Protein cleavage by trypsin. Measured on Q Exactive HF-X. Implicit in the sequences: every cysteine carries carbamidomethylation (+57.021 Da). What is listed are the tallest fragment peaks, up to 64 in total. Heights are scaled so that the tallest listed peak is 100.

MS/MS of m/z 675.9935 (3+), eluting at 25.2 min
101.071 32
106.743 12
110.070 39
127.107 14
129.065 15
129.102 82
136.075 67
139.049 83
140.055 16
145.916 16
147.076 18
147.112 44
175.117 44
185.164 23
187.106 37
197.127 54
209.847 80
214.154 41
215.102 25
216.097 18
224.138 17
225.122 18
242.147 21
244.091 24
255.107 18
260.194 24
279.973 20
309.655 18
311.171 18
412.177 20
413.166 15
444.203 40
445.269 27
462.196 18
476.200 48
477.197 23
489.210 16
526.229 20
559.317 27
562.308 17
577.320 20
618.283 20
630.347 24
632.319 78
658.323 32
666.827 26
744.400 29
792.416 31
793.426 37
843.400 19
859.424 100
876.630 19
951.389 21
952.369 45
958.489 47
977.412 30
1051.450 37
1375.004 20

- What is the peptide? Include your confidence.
  QIEQHM[+15.9949]GEVVDNANGQLK (almost certain, 99%)

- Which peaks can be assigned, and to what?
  {"a1": 101.071, "imm(H)": 110.070, "y1-H2O": 129.102, "y1": 147.112, "a2": 214.154, "b2-H2O": 224.138, "b2-NH3": 225.122, "b2": 242.147, "y2": 260.194, "b5-H2O^2": 309.655, "b7-NH3^2": 412.177, "y4": 445.269, "b8-H2O^2": 476.200, "b9-NH3^2": 526.229, "y5": 559.317, "b5-H2O": 618.283, "y6": 630.347, "y7": 744.400, "y8": 859.424, "b8-H2O": 951.389, "b8-NH3": 952.369, "y9": 958.489, "b9-NH3": 1051.450}

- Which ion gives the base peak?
  Ion: y8. m/z: 859.424. Corresponds to the last 8 residues (DNANGQLK), charge 1+.

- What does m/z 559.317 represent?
  The ion y5 accounts for m/z 559.317: the last 5 residues (NGQLK), charge 1+.

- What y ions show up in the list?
  y1, y2, y4, y5, y6, y7, y8 and y9.

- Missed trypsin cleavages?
  There are none.